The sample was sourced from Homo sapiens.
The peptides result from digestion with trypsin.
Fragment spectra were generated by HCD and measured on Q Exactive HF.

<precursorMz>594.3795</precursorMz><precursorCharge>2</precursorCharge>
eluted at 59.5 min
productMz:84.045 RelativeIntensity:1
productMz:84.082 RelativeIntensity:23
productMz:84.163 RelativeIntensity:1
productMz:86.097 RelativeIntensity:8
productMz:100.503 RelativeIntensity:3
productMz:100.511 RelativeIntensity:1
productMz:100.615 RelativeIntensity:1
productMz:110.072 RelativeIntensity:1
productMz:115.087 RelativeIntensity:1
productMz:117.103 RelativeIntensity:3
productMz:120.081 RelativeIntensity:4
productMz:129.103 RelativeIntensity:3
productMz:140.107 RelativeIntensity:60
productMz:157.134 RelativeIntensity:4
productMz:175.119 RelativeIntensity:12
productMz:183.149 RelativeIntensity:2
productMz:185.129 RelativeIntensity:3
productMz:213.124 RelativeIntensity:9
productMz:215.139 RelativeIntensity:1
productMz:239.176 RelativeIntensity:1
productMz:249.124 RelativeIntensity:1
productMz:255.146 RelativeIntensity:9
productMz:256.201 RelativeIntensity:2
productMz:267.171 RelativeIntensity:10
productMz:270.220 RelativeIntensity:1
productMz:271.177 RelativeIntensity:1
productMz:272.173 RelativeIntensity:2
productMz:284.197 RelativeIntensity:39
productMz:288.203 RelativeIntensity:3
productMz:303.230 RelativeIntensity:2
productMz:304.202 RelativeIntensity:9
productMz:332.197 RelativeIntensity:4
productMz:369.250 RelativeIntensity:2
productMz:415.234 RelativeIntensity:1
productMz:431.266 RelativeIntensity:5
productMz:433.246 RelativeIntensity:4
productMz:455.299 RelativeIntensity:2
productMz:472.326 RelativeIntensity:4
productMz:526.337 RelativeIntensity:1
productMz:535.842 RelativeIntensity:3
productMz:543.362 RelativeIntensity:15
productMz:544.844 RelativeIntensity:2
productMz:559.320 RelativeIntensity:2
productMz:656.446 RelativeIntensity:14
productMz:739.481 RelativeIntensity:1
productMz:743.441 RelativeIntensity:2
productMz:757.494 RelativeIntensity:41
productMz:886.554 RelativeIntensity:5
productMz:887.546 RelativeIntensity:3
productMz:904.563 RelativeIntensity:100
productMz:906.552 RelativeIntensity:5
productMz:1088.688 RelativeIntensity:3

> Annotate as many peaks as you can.
86.097,imm(L/I)
120.081,imm(F)
157.134,internal LA-CO
175.119,y1
185.129,internal LA
215.139,internal TL
249.124,internal FT
256.201,a2
267.171,b2-NH3
271.177,y2-NH3
284.197,b2
288.203,y2
304.202,internal K[+56.0262]F-CO
332.197,internal K[+56.0262]F
369.250,internal LAK[+56.0262]
415.234,internal K[+56.0262]FT-H2O
431.266,b3
433.246,internal K[+56.0262]FT
455.299,y3-NH3
472.326,y3
526.337,y4-NH3
535.842,y8-H2O^2+
543.362,y4
544.844,y8^2+
656.446,y5
739.481,y6-H2O
757.494,y6
886.554,y7-H2O
904.563,y7
1088.688,y8

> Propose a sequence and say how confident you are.
VK[+56.0262]FTLAK[+56.0262]IR (90%)

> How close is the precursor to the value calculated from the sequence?
We calculate m/z 594.3792, so the error is +0.6 ppm.